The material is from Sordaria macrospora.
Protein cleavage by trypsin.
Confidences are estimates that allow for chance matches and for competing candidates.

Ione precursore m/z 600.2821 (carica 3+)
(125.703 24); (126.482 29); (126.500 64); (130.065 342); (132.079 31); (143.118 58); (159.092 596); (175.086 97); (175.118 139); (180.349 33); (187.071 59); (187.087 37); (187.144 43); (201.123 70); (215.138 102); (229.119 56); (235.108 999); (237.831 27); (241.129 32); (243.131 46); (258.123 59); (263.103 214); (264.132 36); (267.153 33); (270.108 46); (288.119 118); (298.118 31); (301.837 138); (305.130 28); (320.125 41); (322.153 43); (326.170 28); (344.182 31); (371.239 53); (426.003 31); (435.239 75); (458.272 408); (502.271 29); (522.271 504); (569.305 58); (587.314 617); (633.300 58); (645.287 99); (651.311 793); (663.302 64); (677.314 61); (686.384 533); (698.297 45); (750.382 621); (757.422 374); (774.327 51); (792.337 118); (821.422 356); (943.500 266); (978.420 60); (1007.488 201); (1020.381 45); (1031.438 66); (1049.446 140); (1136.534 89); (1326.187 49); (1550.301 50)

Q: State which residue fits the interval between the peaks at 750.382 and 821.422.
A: Spacing 71.040 -> alanine (A), residue mass 71.037.

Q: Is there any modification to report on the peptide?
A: Yes. To be listed: oxidation on M14.

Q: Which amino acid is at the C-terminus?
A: Arginine (R).

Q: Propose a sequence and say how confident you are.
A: DFGETLEWAVESIM[Oxidation]R (almost certain, 99%)

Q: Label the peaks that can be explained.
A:
mz,ion
159.092,imm W
175.118,y_1
187.071,internal GE
187.144,internal TL-CO
201.123,internal SI
215.138,internal TL
229.119,internal VE
235.108,a_2
258.123,internal WA
263.103,b_2
270.108,internal GET-H2O
288.119,internal GET
305.130,y_2-NH3
320.125,b_3
322.153,y_2
326.170,internal ETL-H2O
344.182,internal ETL
371.239,y_3-CH4SO
435.239,y_3
458.272,y_4-CH4SO
522.271,y_4
587.314,y_5-CH4SO
633.300,y_5-H2O
645.287,b_6-H2O
651.311,y_5
663.302,b_6
686.384,y_6-CH4SO
750.382,y_6
757.422,y_7-CH4SO
774.327,b_7-H2O
792.337,b_7
821.422,y_7
943.500,y_8-CH4SO
978.420,b_8
1007.488,y_8
1031.438,b_9-H2O
1049.446,b_9
1136.534,y_9

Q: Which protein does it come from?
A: Nicotinamide riboside kinase 1 (SMACR_06226, A0A8S8ZSS1), residues 308 to 322.

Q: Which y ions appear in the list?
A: y1, y2, y3, y4, y5, y6, y7, y8 and y9.